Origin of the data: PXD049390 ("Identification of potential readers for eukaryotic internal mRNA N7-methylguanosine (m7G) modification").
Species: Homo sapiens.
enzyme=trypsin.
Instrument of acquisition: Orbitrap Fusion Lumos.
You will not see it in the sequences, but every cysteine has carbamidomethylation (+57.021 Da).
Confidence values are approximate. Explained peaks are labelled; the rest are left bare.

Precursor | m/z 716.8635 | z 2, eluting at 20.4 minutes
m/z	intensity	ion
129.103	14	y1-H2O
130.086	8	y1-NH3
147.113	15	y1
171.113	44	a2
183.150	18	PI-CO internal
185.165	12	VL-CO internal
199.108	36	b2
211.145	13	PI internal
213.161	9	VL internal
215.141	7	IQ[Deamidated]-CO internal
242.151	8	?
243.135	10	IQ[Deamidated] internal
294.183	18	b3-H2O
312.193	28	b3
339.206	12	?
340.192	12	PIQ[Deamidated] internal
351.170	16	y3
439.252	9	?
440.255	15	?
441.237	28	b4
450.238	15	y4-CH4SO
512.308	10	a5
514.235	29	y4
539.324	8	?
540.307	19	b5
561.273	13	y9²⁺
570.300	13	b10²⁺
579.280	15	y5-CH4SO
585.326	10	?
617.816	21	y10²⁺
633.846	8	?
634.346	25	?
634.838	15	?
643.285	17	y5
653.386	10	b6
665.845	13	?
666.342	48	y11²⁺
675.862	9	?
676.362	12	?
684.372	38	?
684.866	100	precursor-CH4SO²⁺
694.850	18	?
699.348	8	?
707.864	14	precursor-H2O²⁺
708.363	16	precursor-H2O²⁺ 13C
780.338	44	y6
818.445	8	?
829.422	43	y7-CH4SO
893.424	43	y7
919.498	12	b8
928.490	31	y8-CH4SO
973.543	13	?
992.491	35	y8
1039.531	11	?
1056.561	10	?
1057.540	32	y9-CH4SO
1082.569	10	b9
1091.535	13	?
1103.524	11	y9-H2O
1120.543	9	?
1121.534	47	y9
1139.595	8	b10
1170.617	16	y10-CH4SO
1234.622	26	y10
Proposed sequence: TPIQ[Deamidated]VLHEYGM[Oxidation]K 0.99
Calculated monoisotopic mass: 1431.7068 Da
Precursor error: +3.9 ppm
Intensity explained: 78%
Protein match: Interferon-inducible double-stranded RNA-dependent protein kinase activator A (PRKRA, O75569)
Observed mass: 1431.712 Da
Stretches of unproven order: none